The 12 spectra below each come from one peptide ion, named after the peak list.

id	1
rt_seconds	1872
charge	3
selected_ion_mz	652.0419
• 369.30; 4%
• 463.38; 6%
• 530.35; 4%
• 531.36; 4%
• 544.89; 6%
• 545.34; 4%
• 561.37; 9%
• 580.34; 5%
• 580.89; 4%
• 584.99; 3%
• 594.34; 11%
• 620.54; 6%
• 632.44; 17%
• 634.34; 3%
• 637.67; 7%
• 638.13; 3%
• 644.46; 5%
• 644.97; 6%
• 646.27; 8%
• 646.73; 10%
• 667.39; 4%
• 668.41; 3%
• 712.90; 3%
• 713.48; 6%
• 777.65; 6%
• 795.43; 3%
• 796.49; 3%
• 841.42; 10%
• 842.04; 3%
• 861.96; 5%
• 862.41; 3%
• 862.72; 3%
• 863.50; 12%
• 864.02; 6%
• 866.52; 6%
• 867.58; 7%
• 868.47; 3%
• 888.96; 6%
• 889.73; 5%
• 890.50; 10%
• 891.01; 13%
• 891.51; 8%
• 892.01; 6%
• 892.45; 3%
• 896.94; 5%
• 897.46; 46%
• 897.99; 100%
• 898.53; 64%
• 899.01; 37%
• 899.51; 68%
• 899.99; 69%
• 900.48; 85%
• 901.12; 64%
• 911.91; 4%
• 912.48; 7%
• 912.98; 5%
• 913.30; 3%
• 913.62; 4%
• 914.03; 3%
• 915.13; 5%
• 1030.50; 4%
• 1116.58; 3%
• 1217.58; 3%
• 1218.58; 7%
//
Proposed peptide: [TMTpro]-K[TMTpro]TSYAQHQQVR - 90%
Molecular formula: C73[13C]14H142N22[15N]4O24 | Residues whose order the peaks leave open: S3-Y4
Peak annotations: 897.46 = a3 | 594.34 = b10 3+ | 890.50 = b10 2+ | 841.42 = b9 2+ | 561.37 = b9 3+ | 646.27 = precursor-H2O 3+ | 866.52 = y7 | 580.34 = b5 2+ | 644.46 = b6 2+ | 667.39 = y5 | 530.35 = y4 | 795.43 = y6 | 1116.58 = y9 | 712.90 = b7 2+ | 1217.58 = y10

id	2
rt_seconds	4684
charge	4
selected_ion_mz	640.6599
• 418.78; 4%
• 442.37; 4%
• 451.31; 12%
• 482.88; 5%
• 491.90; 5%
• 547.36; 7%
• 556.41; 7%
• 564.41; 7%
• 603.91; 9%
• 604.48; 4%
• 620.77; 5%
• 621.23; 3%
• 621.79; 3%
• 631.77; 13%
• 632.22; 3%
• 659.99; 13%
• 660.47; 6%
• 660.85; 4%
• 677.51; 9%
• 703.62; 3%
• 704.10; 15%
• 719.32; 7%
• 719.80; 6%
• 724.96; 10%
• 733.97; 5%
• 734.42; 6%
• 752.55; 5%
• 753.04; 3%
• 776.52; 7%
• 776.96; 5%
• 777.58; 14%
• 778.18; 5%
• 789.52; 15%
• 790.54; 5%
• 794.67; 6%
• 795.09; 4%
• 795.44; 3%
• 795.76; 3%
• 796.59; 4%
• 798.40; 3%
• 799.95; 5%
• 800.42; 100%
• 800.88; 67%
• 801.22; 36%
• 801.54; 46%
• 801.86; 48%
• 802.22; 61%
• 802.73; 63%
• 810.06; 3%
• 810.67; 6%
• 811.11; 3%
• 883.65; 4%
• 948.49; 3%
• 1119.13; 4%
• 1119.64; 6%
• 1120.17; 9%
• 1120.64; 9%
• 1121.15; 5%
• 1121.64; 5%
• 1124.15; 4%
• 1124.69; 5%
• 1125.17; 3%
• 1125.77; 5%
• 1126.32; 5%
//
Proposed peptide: [TMTpro]-VK[TMTpro]QELLEEVK[TMTpro]K[TMTpro] - 90%
Molecular formula: C92[13C]28H207N19[15N]8O31 | Residues whose order the peaks leave open: V1-E4, E7-V9
Peak annotations: 704.10 = b10 3+ | 789.52 = b8 2+ or y8-H2O 2+ | 451.31 = y1 | 724.96 = b7 2+ or y7-H2O 2+ | 603.91 = b5 2+ | 677.51 = y6 2+ | 660.47 = b6 2+ | 733.97 = y7 2+ | 883.65 = y2

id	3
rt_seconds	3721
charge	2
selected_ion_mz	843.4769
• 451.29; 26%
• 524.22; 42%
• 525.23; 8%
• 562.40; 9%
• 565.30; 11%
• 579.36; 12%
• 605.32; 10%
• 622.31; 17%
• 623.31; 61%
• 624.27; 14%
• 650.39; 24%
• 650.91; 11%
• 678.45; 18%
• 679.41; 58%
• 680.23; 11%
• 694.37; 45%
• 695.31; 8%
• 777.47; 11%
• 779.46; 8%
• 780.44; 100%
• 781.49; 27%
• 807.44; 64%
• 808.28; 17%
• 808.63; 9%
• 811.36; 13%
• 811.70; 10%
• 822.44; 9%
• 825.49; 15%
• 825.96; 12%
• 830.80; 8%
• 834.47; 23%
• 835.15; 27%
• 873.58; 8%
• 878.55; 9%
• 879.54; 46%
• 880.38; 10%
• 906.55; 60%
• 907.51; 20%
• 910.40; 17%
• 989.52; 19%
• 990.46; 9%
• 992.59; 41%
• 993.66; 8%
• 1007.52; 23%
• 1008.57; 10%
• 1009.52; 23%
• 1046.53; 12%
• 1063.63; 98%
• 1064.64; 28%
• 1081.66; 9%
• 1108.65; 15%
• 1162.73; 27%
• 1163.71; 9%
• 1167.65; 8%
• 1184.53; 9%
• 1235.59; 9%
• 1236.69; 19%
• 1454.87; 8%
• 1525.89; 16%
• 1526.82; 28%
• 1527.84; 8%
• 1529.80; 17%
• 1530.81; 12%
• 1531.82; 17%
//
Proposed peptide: [Acetyl]-SSGIHVALVTGGNK[TMTpro] - 99%
Molecular formula: C67[13C]7H125N19[15N]2O23 | Residues whose order the peaks leave open: S1-I4
Peak annotations: 780.44 = y5 | 1063.63 = y8 | 807.44 = b8 | 623.31 = b6 | 906.55 = b9 | 679.41 = y4 | 879.54 = y6 | 694.37 = b7 | 524.22 = b5 | 992.59 = y7 | 781.49 = y5 isotope | 1162.73 = y9 | 451.29 = y1 | 650.39 = y10 2+ | 834.47 = precursor-H2O 2+ | 1007.52 = b10 | 907.51 = b9 isotope | 989.52 = b10-H2O | 808.28 = b8 isotope | 622.31 = y3 | 624.27 = b6 isotope | 1046.53 = b11-H2O | 565.30 = y2 | 680.23 = y4 isotope | 880.38 = y6 isotope | 605.32 = b6-H2O or y3-NH3 | 1008.57 = b10 isotope | 1235.59 = b13 | 1163.71 = y9 isotope | 878.55 = a9 | 990.46 = b10-H2O isotope | 779.46 = a8 or y13 2+ | 695.31 = b7 isotope | 525.23 = b5 isotope | 993.66 = y7 isotope

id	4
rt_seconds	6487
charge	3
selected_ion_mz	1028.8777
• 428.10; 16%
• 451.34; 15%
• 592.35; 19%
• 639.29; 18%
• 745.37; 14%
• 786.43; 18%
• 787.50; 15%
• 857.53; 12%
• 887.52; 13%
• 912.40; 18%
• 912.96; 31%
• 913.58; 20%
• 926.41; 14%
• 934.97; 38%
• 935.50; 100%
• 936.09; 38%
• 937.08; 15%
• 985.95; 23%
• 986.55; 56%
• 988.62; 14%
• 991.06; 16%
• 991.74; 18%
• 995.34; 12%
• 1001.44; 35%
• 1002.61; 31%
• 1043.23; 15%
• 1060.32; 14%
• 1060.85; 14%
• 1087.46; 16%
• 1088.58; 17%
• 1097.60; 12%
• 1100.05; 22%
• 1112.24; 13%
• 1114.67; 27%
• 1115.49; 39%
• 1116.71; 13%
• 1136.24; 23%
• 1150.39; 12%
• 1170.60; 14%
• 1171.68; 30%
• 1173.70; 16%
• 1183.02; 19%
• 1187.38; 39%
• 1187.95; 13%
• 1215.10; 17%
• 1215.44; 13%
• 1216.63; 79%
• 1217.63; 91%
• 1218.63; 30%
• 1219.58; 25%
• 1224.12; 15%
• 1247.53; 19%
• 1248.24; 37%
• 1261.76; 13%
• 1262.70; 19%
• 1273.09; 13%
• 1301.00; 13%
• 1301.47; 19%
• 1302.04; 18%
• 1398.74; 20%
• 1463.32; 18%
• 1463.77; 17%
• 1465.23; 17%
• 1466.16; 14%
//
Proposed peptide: [TMTpro]-YFEITEEPPYIHFLNTFTSK[TMTpro] - 99%
Molecular formula: C135[13C]14H216N26[15N]4O40 | Residues whose order the peaks leave open: Y1-I4, T5-E6, P8-I11, T18-S19
Peak annotations: 935.50 = y13 2+ | 1216.63 = b7 | 1001.44 = y6 | 912.96 = b12 2+ | 1114.67 = y7 or y16 2+ | 985.95 = b13 2+ | 1100.05 = b15 2+ | 1398.74 = y9 | 639.29 = y3 | 786.43 = y4 | 1087.46 = b6 | 451.34 = y1 | 1224.12 = b17 2+ | 887.52 = y5 | 1261.76 = y8 | 857.53 = b4 | 1150.39 = b16 2+ | 1097.60 = y7-NH3

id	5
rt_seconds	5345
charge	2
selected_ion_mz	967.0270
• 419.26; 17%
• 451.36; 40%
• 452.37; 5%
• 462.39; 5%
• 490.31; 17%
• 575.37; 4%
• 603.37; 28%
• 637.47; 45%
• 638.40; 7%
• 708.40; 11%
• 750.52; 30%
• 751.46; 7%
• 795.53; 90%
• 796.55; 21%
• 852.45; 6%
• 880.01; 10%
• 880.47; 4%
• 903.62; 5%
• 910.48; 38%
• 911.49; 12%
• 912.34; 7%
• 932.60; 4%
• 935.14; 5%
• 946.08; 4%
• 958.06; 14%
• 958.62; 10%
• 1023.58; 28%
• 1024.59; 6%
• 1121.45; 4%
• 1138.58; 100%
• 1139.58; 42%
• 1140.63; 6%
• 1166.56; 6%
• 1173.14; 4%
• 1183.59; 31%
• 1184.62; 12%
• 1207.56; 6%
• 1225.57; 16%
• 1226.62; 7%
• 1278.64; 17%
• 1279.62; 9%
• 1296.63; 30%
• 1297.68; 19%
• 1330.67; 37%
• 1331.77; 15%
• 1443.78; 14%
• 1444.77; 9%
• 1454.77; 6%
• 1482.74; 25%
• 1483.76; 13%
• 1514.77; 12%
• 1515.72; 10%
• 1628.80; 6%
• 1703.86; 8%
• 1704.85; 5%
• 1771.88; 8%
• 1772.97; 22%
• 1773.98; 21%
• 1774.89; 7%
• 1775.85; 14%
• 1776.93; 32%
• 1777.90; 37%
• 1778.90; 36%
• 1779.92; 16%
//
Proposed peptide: [TMTpro]-NALFC[Carbamidomethyl]LDSAWK[TMTpro] - 99%
Molecular formula: C76[13C]14H139N17[15N]4O23S | Residues whose order the peaks leave open: C5-L6
Peak annotations: 1138.58 = b7 | 795.53 = y4 | 637.47 = y2 | 1139.58 = b7 isotope | 451.36 = y1 | 910.48 = y5 | 1330.67 = y8 | 1183.59 = y7 | 750.52 = b4 | 1296.63 = b9 | 1023.58 = y6 or b6 | 603.37 = b3 | 1482.74 = b10 | 796.55 = y4 isotope | 1297.68 = b9 isotope | 490.31 = b2 | 1278.64 = b9-H2O | 419.26 = b1 | 1225.57 = b8 | 1331.77 = y8 isotope | 958.06 = precursor-H2O 2+ | 1443.78 = y9 | 1483.76 = b10 isotope | 911.49 = y5 isotope | 1184.62 = y7 isotope | 1514.77 = y10 | 708.40 = y3 | 1515.72 = y10 isotope | 1444.77 = y9 isotope | 638.40 = y2 isotope | 1226.62 = b8 isotope | 751.46 = b4 isotope | 1166.56 = y7-NH3 | 1207.56 = b8-H2O | 1454.77 = a10 | 462.39 = a2 | 452.37 = y1 isotope | 1121.45 = b7-NH3 | 575.37 = a3

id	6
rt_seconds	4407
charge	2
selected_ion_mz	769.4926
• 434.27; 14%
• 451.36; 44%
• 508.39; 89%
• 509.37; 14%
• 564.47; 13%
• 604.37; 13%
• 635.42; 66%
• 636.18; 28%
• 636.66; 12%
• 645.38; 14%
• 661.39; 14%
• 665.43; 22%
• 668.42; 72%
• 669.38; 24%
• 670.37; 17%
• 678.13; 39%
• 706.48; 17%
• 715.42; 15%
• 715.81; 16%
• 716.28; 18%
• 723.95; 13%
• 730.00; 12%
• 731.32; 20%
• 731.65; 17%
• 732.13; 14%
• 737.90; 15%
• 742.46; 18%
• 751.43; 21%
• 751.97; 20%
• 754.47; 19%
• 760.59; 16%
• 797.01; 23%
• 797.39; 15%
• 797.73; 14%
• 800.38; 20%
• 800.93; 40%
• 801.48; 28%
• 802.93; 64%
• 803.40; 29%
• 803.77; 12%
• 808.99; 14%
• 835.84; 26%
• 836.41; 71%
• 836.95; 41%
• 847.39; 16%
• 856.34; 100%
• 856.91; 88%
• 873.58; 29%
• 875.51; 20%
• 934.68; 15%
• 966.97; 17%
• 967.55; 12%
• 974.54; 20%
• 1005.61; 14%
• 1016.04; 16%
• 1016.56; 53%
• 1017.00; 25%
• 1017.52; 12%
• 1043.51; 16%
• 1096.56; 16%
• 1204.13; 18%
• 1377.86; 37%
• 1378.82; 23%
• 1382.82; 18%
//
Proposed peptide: [TMTpro]-EVAGLVTLK[TMTpro] - 90%
Molecular formula: C58[13C]14H126N12[15N]4O19 | Residues whose order the peaks leave open: L5-V6
Peak annotations: 451.36 = y1 | 873.58 = b6 | 665.43 = y3 | 974.54 = b7 | 760.59 = precursor-H2O 2+ | 934.68 = y6 | 434.27 = b1 | 661.39 = b4 | 1005.61 = y7 | 604.37 = b3 | 564.47 = y2

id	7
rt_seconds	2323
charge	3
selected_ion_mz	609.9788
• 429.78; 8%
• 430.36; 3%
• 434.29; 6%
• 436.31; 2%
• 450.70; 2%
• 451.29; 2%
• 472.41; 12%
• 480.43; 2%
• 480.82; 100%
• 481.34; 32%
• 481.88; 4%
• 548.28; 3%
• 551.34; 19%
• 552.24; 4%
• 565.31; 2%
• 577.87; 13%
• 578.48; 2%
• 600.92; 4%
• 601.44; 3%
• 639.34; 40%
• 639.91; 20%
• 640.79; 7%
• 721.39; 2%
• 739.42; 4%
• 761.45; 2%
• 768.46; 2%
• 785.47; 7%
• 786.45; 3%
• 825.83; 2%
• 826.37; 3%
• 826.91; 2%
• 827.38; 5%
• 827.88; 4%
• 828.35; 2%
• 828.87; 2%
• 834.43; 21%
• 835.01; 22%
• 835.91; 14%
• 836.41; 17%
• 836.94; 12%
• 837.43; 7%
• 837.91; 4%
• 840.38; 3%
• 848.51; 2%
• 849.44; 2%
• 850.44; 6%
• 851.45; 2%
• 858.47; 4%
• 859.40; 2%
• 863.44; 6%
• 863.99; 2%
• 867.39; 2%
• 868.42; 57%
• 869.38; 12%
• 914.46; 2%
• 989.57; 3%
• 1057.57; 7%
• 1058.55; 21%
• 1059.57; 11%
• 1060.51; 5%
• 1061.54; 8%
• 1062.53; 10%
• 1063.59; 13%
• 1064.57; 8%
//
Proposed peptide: [TMTpro]-NGYEYEESTK[TMTpro] - 90%
Molecular formula: C68[13C]14H124N14[15N]4O28 | Residues whose order the peaks leave open: N1-T9
Peak annotations: 639.34 = y3 or b3 | 434.29 = y1-NH3 | 451.29 = y1

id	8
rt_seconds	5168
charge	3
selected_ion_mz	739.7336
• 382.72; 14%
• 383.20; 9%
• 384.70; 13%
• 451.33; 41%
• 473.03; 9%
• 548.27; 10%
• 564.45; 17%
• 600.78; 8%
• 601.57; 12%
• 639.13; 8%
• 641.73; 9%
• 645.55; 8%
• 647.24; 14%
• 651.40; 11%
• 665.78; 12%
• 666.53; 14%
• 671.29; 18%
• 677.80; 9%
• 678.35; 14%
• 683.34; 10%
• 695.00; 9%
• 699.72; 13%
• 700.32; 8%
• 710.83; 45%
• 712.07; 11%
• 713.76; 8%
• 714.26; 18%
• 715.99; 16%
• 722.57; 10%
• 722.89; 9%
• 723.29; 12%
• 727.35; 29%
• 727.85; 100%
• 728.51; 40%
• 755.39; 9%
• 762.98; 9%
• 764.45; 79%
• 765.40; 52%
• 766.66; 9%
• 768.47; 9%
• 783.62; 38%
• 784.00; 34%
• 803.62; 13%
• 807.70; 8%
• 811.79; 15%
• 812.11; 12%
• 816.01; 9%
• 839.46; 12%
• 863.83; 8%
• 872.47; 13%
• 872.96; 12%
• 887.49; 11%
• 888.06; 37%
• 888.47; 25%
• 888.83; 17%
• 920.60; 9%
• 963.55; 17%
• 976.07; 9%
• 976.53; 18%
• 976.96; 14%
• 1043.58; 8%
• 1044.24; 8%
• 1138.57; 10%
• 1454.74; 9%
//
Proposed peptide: [TMTpro]-IVDGMFAVC[Carbamidomethyl]GVPESK[TMTpro] - 90%
Molecular formula: C86[13C]14H163N19[15N]4O28S2 | Residues whose order the peaks leave open: I1-M5, F6-C9, P12-S14
Peak annotations: 727.85 = b11 2+ | 764.45 = y4 | 451.33 = y1 | 382.72 = y4 2+ | 699.72 = y10 2+ | 677.80 = b10 2+ | 920.60 = y6

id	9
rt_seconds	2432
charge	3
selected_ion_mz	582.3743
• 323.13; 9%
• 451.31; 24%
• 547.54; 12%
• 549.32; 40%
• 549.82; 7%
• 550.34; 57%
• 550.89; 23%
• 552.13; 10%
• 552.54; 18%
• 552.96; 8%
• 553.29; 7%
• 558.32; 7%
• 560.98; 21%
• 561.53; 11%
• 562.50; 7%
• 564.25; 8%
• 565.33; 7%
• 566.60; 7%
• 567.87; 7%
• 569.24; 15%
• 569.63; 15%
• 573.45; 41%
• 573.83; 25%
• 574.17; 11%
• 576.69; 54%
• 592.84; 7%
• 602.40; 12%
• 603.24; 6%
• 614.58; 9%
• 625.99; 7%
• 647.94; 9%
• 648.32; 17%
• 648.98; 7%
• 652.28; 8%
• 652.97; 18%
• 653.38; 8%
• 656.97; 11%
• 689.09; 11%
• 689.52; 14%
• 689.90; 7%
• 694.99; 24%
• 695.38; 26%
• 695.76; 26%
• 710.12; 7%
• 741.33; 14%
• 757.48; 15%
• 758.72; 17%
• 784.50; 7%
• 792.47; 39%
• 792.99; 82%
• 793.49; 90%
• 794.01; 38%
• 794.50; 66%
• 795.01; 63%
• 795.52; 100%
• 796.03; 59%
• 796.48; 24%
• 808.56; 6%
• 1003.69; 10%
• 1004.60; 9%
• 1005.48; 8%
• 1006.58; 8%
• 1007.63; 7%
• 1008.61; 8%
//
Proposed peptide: [TMTpro]-QQSTLK[TMTpro]K[TMTpro] - 85%; or something unlisted - 15%
Molecular formula: C59[13C]21H140N14[15N]6O21 | Residues whose order the peaks leave open: T4-K6
Peak annotations: 576.69 = precursor-H2O 3+ | 549.32 = y4 2+ | 451.31 = y1 | 648.32 = b3 | 656.97 = y6 2+ | 647.94 = b6 2+ or y6-H2O 2+ | 592.84 = y5 2+

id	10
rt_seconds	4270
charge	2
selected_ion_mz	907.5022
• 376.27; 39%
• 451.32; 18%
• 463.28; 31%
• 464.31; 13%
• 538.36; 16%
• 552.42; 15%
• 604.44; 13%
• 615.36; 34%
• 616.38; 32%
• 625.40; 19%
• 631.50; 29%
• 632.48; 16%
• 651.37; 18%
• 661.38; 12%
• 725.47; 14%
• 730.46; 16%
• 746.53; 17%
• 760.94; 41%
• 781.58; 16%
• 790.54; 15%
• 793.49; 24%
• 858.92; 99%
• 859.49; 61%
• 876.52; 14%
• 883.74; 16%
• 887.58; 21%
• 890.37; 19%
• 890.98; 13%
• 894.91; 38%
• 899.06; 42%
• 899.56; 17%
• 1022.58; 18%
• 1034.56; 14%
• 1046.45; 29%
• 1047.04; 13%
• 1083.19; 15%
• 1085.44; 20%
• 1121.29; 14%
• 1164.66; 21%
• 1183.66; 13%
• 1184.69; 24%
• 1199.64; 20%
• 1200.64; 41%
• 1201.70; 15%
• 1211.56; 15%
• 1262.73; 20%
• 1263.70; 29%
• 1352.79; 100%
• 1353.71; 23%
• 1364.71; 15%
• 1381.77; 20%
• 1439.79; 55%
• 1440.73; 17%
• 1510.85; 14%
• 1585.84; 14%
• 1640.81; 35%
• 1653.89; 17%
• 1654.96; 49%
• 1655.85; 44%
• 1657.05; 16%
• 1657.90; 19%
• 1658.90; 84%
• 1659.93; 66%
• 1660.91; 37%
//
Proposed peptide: [TMTpro]-ASPAGGPLEDVVIER - 90%
Molecular formula: C73[13C]7H133N19[15N]2O26 | Residues whose order the peaks leave open: P3-A4, G5-L8, V11-I13, E14-R15
Peak annotations: 859.49 = y7 | 376.27 = b1 | 615.36 = y5 | 463.28 = b2 | 631.50 = b4 | 1199.64 = b10 | 730.46 = y6 | 632.48 = b4 isotope | 1510.85 = b13 | 1183.66 = y11 | 464.31 = b2 isotope

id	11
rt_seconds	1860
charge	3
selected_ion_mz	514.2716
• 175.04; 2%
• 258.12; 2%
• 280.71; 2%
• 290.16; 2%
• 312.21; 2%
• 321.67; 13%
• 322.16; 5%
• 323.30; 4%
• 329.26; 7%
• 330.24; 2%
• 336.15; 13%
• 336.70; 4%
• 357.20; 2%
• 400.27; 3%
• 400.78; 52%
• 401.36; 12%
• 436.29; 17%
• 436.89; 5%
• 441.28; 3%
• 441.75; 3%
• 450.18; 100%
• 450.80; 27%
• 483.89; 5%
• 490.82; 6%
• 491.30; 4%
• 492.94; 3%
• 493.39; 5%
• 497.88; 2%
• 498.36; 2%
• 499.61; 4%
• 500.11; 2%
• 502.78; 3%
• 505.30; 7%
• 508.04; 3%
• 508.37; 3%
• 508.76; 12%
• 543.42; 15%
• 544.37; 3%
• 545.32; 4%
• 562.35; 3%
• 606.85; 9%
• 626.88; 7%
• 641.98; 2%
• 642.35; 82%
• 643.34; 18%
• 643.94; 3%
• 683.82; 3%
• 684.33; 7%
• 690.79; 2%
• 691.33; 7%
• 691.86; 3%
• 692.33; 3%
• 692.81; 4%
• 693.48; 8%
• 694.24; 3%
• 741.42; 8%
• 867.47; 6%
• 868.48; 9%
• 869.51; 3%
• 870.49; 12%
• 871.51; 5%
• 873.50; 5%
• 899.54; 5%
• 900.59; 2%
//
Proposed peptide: [TMTpro]-THQEVPSEPGR - 99%
Molecular formula: C59[13C]7H106N18[15N]2O22 | Residues whose order the peaks leave open: T1-H2, S7-E8, P9-R11
Peak annotations: 450.18 = b5 2+ | 642.35 = y6 | 400.78 = b4 2+ | 643.34 = y6 isotope | 543.42 = b2 | 321.67 = y6 2+ | 336.15 = b3 2+ | 870.49 = y8 | 606.85 = b8 2+ | 741.42 = y7 | 329.26 = y3 | 899.54 = b5 | 871.51 = y8 isotope | 545.32 = y5 | 544.37 = b2 isotope | 900.59 = b5 isotope

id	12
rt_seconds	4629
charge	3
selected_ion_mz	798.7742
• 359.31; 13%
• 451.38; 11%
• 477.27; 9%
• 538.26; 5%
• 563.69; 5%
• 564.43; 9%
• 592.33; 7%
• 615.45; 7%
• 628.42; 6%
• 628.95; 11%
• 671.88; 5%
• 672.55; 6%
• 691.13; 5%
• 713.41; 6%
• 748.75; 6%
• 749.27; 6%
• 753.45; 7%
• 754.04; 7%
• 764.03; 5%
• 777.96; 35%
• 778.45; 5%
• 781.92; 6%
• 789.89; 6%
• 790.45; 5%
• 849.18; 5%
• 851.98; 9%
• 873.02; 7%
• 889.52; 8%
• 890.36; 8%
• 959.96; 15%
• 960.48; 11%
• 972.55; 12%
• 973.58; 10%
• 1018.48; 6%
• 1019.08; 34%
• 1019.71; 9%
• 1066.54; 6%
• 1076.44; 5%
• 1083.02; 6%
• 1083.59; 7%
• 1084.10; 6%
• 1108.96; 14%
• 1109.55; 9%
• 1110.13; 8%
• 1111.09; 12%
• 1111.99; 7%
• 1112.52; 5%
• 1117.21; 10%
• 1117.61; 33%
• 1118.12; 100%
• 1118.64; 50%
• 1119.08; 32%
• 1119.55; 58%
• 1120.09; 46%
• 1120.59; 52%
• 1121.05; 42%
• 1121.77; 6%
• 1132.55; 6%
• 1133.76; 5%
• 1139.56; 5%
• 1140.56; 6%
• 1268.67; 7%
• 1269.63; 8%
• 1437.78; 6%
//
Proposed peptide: [TMTpro]-FK[TMTpro]LEESYTLNSDLAR - 90%
Molecular formula: C95[13C]14H174N22[15N]4O33 | Residues whose order the peaks leave open: F1-E4, T8-D12, L13-A14
Peak annotations: 359.31 = y3 | 1111.09 = b14 2+ | 1109.55 = b4-NH3 | 851.98 = b9-NH3 2+ or b9-H2O 2+ | 889.52 = y8 | 753.45 = b7 2+ | 1268.67 = y11 | 628.42 = b5 2+ | 1018.48 = b12 2+ | 1139.56 = y10 | 671.88 = b6 2+

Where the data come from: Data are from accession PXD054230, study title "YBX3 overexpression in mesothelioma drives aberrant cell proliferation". The sample was obtained from Homo sapiens. Recorded for this sample: material: cultured cells; mixed conditions: mesothelioma patient-derived cell lines 7T, 8T, 13T and healthy primary control cells. The protease here was trypsin. Spectra were recorded on Orbitrap Fusion Lumos using CID fragmentation. Fragment m/z values are accurate only to about 0.5.